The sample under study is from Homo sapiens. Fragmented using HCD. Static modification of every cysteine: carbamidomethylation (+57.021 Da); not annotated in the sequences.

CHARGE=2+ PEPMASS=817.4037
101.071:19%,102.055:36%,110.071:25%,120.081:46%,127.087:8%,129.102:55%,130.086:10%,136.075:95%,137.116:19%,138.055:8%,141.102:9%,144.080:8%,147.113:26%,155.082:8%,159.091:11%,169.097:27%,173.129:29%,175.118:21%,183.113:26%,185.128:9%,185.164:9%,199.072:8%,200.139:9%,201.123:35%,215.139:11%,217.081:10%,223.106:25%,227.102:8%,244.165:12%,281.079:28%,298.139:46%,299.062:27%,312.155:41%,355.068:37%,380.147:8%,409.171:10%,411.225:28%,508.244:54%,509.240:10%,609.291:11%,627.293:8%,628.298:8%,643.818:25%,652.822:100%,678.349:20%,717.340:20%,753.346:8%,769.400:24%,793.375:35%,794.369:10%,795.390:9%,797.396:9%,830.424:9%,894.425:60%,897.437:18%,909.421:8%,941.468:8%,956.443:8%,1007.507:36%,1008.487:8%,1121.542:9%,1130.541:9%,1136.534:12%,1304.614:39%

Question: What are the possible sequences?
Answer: LSEPAELTDAVKVM(+15.99)D
Match probability: 0.99

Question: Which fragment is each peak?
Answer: 102.055 E immonium, 173.129 a2, 183.113 b2-H2O, 201.123 b2, 217.081 y2-CH4SO, 281.079 y2, 298.139 int(EPA), 312.155 b3-H2O, 380.147 y3, 411.225 int(PAEL), 508.244 y4, 609.291 b6-H2O, 627.293 b6, 643.818 y12-H2O^2+, 652.822 y12^2+, 678.349 y6, 717.340 y13^2+, 793.375 y7, 830.424 y8-CH4SO, 894.425 y8, 956.443 b9, 1007.507 y9, 1136.534 y10

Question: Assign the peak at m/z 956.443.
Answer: That's b9 at m/z 956.443, in other words the first 9 residues (LSEPAELTD), charge 1+.

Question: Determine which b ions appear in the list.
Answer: b2, b6 and b9.